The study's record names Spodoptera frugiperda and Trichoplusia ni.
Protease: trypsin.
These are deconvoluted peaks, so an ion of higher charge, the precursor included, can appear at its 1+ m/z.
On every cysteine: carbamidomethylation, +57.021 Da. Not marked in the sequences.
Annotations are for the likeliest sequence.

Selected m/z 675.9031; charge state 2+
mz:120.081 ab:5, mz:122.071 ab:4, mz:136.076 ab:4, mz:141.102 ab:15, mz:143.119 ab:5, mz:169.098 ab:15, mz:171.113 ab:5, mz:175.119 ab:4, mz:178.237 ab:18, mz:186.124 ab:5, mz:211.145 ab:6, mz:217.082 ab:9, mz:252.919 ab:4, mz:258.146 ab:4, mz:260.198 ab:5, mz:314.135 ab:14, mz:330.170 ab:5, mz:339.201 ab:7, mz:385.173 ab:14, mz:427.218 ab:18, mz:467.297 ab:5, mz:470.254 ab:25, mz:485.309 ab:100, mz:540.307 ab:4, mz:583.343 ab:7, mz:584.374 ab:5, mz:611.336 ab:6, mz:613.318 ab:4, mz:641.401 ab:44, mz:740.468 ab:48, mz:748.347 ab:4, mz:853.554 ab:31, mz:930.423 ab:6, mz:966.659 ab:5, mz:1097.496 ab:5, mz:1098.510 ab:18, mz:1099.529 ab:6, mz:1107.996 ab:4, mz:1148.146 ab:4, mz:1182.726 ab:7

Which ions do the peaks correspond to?
- 485.31: y5
- 740.47: y8
- 641.40: y7
- 853.55: y9
- 427.22: int(PSEL)
- 169.10: b2
- 141.10: a2
- 314.14: int(PSE)
- 385.17: b4
- 217.08: int(SE)
- 339.20: int(PGAL)
- 583.34: y12-NH3++
- 611.34: b6
- 260.20: y2
- 584.37: y6
- 540.31: int(PSELL)

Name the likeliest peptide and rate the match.
APSELLVGVPGALK
Reliability: 99%
Other possibilities: none in contention

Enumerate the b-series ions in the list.
b2, b4 and b6.

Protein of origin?
Uncharacterized protein LOC118271185 isoform X1 (LOC118271185, A0A9R0D788, Spodoptera frugiperda), residues 1852 to 1865 (not unique: other genes encoding it, 2).